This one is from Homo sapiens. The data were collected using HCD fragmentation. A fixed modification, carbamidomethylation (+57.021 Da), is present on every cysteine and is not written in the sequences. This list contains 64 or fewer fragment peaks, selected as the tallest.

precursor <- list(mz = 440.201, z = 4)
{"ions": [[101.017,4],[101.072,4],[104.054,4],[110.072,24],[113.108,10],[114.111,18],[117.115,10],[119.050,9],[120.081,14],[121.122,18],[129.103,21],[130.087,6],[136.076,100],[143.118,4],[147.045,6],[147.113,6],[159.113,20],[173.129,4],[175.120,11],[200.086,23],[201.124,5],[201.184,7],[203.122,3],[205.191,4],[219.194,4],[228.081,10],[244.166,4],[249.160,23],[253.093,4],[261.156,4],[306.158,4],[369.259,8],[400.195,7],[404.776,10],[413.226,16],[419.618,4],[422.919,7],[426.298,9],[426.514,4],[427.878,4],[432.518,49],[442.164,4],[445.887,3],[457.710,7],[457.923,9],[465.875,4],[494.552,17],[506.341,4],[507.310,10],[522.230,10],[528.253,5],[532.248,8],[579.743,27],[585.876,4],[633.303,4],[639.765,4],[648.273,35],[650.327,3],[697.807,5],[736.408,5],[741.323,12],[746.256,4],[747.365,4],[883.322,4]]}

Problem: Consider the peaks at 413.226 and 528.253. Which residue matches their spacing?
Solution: The residue mass of aspartate (D) is 115.027, which matches the gap of 115.027.

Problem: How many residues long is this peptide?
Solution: Its length is 14 residues.

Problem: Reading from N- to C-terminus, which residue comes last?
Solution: Arginine, symbol R.

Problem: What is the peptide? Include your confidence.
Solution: YLSVHDEDRDDHTR
Certainty: secure

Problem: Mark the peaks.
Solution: 110.072 Imm-H | 136.076 Imm-Y | 173.129 int. LS-CO | 175.120 y1+ | 201.124 int. LS | 249.160 a2+ | 253.093 int. HD | 400.195 y6++ | 413.226 y3+ | 432.518 y10+++ | 457.710 y7++ | 494.552 y12+++ | 522.230 y8++ | 528.253 y4+ | 532.248 y13+++ | 579.743 y9++ | 639.765 y10-NH3++ | 648.273 y10++ | 697.807 y11++ | 741.323 y12++

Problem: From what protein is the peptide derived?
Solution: Cytoplasmic dynein 1 light intermediate chain 2 (DYNC1LI2, O43237), residues 90 to 103.

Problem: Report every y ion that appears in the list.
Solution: y1, y3, y4, y6, y7, y8, y9, y10, y11, y12 and y13.